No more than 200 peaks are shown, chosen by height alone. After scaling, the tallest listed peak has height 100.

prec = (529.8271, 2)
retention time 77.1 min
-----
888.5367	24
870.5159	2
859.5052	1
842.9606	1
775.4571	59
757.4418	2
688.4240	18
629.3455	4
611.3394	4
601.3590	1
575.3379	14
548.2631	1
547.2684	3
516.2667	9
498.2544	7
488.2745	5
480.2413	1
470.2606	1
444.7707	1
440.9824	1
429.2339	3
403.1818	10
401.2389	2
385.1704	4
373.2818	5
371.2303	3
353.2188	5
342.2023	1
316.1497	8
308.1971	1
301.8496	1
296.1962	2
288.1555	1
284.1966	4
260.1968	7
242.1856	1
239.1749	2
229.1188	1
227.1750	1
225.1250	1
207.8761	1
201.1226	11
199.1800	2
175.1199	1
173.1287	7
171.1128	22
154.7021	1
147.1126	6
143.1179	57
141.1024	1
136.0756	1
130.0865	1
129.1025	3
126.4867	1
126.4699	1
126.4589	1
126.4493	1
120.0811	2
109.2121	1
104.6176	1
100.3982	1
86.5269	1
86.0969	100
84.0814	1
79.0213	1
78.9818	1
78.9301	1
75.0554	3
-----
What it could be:
1. GIISLSDILK	almost certain
Modifications: none; Precursor mass error: +1.3 ppm; Share of listed intensity explained: 85%; Neutral mass: 1057.640 Da; Order not fixed by the main ion series: G1-I2, S6-D7
Peak annotations: 86.0969 immonium L/I, 775.4571 y7, 143.1179 a2, 888.5367 y8, 171.1128 b2, 688.4240 y6, 575.3379 y5, 201.1226 int IS, 403.1818 int SLSD, 316.1497 int LSD, 173.1287 int IS-CO, 260.1968 y2, 147.1126 y1, 373.2818 y3, 353.2188 b4-H2O, 284.1966 b3, 429.2339 int LSDI, 371.2303 b4, 129.1025 y1-H2O, 757.4418 y7-H2O, 401.2389 int ISLS, 199.1800 int II-CO, 130.0865 y1-NH3, 288.1555 int SLS, 444.7707 y8 2+, 229.1188 int DI, 227.1750 int II, 242.1856 y2-H2O, 84.0814 immonium K-NH3, 342.2023 int DIL

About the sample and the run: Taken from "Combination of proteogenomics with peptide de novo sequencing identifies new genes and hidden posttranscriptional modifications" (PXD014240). Taxonomy: Sordaria macrospora. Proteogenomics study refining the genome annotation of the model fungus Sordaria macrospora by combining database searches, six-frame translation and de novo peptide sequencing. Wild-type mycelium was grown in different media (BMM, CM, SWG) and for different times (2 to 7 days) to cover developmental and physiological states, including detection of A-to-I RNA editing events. Sample conditions: strain: R19027 (wild type); genotype: wild type; genome: PRJNA391581; material: mycelium; time: 7 days; medium: BMM liquid medium; method: trypsin digestion, pH 8. Proteins were subjected to digestion with trypsin.